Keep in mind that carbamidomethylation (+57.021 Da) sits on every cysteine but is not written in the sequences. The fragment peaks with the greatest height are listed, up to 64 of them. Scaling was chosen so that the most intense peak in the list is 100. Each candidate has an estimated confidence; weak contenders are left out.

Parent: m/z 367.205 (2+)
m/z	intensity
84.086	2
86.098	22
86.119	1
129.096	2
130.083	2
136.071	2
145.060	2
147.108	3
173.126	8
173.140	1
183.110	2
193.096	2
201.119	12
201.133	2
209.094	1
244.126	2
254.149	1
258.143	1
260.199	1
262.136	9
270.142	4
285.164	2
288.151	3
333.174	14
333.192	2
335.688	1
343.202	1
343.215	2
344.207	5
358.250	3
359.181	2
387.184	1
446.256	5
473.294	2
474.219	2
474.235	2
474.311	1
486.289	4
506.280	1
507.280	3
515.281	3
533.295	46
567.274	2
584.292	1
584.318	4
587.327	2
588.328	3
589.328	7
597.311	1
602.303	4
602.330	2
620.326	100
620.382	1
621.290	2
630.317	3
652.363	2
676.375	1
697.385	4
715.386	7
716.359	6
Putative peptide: ISSLADK - 99%
Chemical formula: C31H56N8O12
From protein: GTPase Der (der, O25505)
Species: Helicobacter pylori
Ion assignments: 86.098 is imm L/I, 130.083 is y1-NH3, 173.126 is a2, 183.110 is b2-H2O, 201.119 is b2, 244.126 is y2-H2O, 258.143 is y5-H2O(2+), 262.136 is y2, 270.142 is b3-H2O, 288.151 is b3, 333.174 is y3, 387.184 is int(SLAD), 446.256 is y4, 515.281 is y5-H2O, 533.295 is y5, 602.303 is y6-H2O, 620.326 is y6

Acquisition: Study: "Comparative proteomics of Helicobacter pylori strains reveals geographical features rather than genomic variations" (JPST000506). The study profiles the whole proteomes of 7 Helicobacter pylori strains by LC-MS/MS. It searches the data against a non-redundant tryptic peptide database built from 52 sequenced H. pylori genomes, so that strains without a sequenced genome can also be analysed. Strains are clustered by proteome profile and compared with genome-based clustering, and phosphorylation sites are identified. Proteins were digested with trypsin.